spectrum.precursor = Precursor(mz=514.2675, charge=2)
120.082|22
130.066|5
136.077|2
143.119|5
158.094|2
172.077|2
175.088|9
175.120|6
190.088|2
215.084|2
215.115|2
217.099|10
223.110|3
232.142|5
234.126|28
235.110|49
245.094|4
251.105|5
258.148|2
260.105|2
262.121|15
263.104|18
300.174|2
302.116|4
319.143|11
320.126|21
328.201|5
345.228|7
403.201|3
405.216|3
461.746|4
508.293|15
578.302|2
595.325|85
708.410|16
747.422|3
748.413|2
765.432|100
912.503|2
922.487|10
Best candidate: N(deam)FGISYLGR 0.99
PTMs: deamidation on N1
Formula: C47H70N12O14
Calculated mass: 1026.5134 Da
Mass error: +6.8 ppm
Matched intensity: 77%
Cleavages seen: 8 of 8
Protein match: TBC1 domain family member 25 (TBC1D25, Q3MII6)
Position in protein: 81-89
Protein's organism: Homo sapiens
Labelled peaks: y1+ = 175.120; y2+ = 232.142; y3+ = 345.228; y4+ = 508.293; y5+ = 595.325; y6+ = 708.410; y7+ = 765.432; y8+ = 912.503; b2+ = 263.104; b3+ = 320.126; y1-NH3+ = 158.094; y2-NH3+ = 215.115; y3-NH3+ = 328.201; y5-NH3+ = 578.302; y7-H2O+ = 747.422; b2-H2O+ = 245.094; b3-H2O+ = 302.116; a2+ = 235.110; int SY-CO = 223.110; int SY = 251.105; int GIS = 258.148; int FGIS = 405.216; imm. F = 120.082; imm. Y = 136.077

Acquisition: The sample analysed here came from Homo sapiens. Enzyme: trypsin. Ions fragmented via HCD.